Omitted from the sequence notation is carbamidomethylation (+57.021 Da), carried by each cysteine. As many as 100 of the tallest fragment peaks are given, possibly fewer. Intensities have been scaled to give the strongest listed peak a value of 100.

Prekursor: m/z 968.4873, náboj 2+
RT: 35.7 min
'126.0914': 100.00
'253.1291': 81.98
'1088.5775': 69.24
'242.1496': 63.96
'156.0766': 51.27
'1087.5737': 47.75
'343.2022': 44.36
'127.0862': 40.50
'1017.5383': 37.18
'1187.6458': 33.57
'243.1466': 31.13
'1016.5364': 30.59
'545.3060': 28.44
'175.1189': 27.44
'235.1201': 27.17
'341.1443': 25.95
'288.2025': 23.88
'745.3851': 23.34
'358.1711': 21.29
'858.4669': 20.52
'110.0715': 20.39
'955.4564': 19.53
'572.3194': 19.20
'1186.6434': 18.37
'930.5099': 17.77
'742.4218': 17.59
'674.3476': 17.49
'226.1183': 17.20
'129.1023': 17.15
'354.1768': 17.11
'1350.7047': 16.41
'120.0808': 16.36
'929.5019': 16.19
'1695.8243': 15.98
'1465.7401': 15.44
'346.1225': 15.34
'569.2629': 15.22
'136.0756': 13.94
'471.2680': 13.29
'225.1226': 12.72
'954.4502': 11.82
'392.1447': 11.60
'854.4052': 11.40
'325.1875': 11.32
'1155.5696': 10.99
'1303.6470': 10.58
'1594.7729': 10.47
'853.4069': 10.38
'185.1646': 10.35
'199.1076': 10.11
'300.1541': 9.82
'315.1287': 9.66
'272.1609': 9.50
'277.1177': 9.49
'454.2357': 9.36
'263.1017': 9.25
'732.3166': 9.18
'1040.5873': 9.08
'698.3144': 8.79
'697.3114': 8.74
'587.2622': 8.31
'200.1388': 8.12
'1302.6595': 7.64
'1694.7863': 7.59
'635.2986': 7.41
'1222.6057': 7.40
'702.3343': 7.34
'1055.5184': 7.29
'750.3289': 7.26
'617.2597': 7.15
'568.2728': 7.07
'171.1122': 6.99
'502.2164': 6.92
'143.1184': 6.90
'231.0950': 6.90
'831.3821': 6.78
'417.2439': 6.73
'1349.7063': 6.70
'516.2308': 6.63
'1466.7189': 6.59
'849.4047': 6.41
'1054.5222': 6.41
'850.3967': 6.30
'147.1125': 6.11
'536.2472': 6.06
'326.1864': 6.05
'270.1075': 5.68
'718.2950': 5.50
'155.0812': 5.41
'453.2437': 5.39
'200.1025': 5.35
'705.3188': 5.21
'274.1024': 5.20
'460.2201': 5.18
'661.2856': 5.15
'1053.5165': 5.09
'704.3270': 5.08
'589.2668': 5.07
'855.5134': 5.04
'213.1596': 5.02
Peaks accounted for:
126.09 → immonium K(ac)-17
242.15 → b_2
1087.57 → y_11
343.20 → b_3
1017.54 → y_10+i
1016.54 → y_10
545.31 → y_5
175.12 → y_1
288.20 → y_2
745.39 → y_7
858.47 → y_8
1186.64 → y_12
930.51 → y_9+i
674.35 → y_6
929.50 → y_9
346.12 → internal TED
569.26 → b_5-18
136.08 → immonium Y
225.12 → b_2-17
325.19 → b_3-18
272.16 → internal SAL
732.32 → b_6-18
587.26 → b_5
750.33 → b_6
143.12 → immonium K(ac)
831.38 → b_7-18
417.24 → y_3
1349.71 → y_13
516.23 → internal K[Acetyl]TED
849.40 → b_7
Candidate peptides: {"AK[Acetyl]TEDYVASALAEGAELR": "almost certain"}
Modified residues: acetylation on K2
Theoretical neutral mass: 1934.9585 Da
Error: +0.8 ppm
Backbone bonds with an ion: 14 of 17
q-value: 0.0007
From protein: Betaine aldehyde dehydrogenase (gbsA, Q9K3J2)
Protein positions: 349-366
Taxon: Streptomyces coelicolor
Observed mass: 1934.960 Da

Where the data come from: Taxon: Streptomyces coelicolor. Experimental condition: strain: M145; material: mycelium cells; medium: TSB with 50 mM glucose; time: log phase, 2 days. The digestion used trypsin. MS/MS on Q Exactive HF-X, fragmentation by HCD.